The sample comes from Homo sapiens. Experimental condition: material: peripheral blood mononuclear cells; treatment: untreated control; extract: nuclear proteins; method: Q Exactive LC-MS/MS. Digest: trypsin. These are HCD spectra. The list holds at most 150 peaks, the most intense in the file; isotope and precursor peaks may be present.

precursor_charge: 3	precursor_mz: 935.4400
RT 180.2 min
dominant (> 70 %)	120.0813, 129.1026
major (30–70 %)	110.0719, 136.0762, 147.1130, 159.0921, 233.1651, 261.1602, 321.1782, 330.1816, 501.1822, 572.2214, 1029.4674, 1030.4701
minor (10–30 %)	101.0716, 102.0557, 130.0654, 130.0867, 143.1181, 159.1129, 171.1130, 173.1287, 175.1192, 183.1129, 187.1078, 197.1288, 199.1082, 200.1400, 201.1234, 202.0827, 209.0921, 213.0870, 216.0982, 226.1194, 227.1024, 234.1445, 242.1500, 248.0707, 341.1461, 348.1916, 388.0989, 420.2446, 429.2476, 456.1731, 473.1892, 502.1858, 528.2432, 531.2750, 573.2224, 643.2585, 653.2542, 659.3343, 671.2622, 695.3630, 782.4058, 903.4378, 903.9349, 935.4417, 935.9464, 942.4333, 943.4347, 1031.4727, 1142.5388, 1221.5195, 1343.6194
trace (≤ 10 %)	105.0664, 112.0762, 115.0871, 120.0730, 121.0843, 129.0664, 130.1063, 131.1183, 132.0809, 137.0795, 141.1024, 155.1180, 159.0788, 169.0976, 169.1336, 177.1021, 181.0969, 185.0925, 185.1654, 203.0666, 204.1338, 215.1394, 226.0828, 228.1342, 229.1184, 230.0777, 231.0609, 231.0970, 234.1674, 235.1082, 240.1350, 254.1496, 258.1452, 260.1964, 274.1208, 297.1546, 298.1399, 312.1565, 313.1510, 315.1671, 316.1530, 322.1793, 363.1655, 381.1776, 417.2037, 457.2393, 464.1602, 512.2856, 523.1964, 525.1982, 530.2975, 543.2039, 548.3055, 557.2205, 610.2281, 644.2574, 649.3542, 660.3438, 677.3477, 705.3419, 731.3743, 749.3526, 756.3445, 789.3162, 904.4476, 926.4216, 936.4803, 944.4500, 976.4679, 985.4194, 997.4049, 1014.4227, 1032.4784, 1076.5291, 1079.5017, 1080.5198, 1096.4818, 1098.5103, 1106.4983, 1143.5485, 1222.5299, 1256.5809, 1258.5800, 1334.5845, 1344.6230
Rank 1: FLSVETPENDSQLSNISC(cam)SFQVSSK picked at isotope +1 - medium; or FLSVETPENDSQ(deam)LSNISC(cam)SFQVSSK - very low; or FLSVETPEN(deam)DSQLSNISC(cam)SFQVSSK - very low
Measured neutral mass: 2803.298 Da (M+1 peak)
Peak identities for the first candidate: 101.0716 Q immonium, 102.0557 E immonium, 120.0813 F immonium, 121.0843 F immonium 13C, 129.1026 y1-H2O, 130.0867 y1-NH3, 130.1063 y1-H2O 13C, 147.1130 y1, 233.1651 a2, 234.1445 y2, 234.1674 a2 13C, 261.1602 b2, 297.1546 int(LSN-H2O), 315.1671 int(LSN), 321.1782 y3, 322.1793 y3 13C, 330.1816 b3-H2O, 341.1461 int(PEN), 348.1916 b3, 363.1655 int(SFQ), 420.2446 y4, 429.2476 b4-H2O, 456.1731 int(PEND), 523.1964 int(C(cam)SFQ), 530.2975 y5-H2O, 531.2750 y5-NH3, 543.2039 int(PENDS), 548.3055 y5, 649.3542 a6, 659.3343 b6-H2O, 660.3438 b6-H2O 13C, 671.2622 int(PENDSQ), 677.3477 b6, 695.3630 y6, 782.4058 y7, 903.4378 b8, 904.4476 b8 13C, 942.4333 y8, 943.4347 y8 13C, 1029.4674 y9, 1030.4701 y9 13C, 1031.4727 y9 13C2, 1032.4784 y9 13C3, 1142.5388 y10, 1143.5485 y10 13C, 1256.5809 y11, 1343.6194 y12, 1344.6230 y12 13C